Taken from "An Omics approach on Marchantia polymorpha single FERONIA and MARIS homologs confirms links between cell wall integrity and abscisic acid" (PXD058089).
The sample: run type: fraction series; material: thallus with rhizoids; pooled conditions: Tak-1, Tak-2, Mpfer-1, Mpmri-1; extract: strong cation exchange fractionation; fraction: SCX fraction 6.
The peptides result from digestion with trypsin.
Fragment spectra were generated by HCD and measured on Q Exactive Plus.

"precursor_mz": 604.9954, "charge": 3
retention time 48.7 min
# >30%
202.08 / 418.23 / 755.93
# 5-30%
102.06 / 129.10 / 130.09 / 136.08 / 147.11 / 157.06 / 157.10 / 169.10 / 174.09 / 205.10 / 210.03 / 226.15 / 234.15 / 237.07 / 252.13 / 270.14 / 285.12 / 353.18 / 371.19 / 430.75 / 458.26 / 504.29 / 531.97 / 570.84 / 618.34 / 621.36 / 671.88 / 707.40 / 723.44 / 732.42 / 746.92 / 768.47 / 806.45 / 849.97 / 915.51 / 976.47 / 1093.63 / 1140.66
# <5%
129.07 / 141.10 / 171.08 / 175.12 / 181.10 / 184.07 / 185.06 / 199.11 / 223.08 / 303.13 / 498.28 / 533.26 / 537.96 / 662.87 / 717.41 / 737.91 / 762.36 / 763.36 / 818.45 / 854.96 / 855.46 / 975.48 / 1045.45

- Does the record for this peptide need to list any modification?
  None to report.

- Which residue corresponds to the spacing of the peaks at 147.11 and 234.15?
  Gap: 87.04 | Match: serine (S) | Residue mass: 87.03

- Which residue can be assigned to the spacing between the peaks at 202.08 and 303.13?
  The gap equals 101.05 and corresponds to threonine (T), which has a residue mass of 101.05.

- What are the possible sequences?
  NSTPATTPKPTVSLPSSK (0.99)

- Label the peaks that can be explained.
  * 129.10 = y1-18
* 130.09 = y1-17
* 141.10 = int PA-28
* 147.11 = y1
* 169.10 = int PA
* 174.09 = a2
* 181.10 = int TP-18
* 184.07 = b2-18
* 185.06 = b2-17
* 199.11 = int TP
* 202.08 = b2
* 226.15 = int PK
* 234.15 = y2
* 252.13 = int TPA-18
* 270.14 = int TPA
* 285.12 = b3-18
* 303.13 = b3
* 418.23 = y4
* 458.26 = y9^2
* 504.29 = y15^3
* 570.84 = y11^2
* 618.34 = y6
* 621.36 = y12^2
* 662.87 = y13-18^2
* 671.88 = y13^2
* 707.40 = y14^2
* 717.41 = y7
* 746.92 = y15-18^2
* 755.93 = y15^2
* 806.45 = y16^2
* 818.45 = y8
* 849.97 = y17^2
* 915.51 = y9
* 1140.66 = y11